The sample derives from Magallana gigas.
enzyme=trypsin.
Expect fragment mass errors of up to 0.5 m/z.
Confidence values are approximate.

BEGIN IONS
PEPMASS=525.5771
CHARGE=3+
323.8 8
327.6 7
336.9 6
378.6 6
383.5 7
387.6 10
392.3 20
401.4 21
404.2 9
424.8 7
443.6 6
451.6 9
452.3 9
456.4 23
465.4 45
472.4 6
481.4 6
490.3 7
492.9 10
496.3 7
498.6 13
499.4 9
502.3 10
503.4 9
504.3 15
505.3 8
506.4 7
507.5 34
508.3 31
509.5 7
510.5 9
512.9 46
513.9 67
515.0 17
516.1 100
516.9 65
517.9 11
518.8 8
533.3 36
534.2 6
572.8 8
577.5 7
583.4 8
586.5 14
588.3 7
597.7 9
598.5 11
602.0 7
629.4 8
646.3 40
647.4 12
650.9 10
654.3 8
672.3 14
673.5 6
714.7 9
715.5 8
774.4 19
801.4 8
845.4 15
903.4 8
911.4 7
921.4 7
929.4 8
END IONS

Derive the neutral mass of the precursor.
1573.709 Da, calculated as (m/z − 1.00728) × 3.

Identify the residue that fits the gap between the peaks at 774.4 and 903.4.
The difference is 129.0, which corresponds to glutamate (E), residue mass 129.0.

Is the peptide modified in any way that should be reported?
No, none.

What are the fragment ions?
{"404.2": "y3 +EQK", "533.3": "y4 +E", "646.3": "y5 +I", "774.4": "y6 +Q", "387.6": "y6++", "903.4": "y7 +E", "452.3": "y7++", "516.1": "y8++ +Q", "672.3": "b5", "801.4": "b6 +E", "401.4": "b6++", "929.4": "b7 +Q", "465.4": "b7++", "586.5": "b9++ +IE", "650.9": "b10++ +E", "629.4": "y5-NH3", "654.3": "b5-H2O", "392.3": "b6-H2O++", "911.4": "b7-H2O", "456.4": "b7-H2O++", "512.9": "b8-H2O++", "534.2": "y4 isotope", "647.4": "y5 isotope"}

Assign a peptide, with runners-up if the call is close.
1. EREEQEQIEEQK: probable, 90%

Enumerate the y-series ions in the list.
y3, y4, y5, y6, y7 and y8.

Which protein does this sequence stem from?
Eukaryotic translation initiation factor 3 subunit A (A0A8W8INP3), residues 586 to 597; the same sequence is also encoded elsewhere (other genes: 2).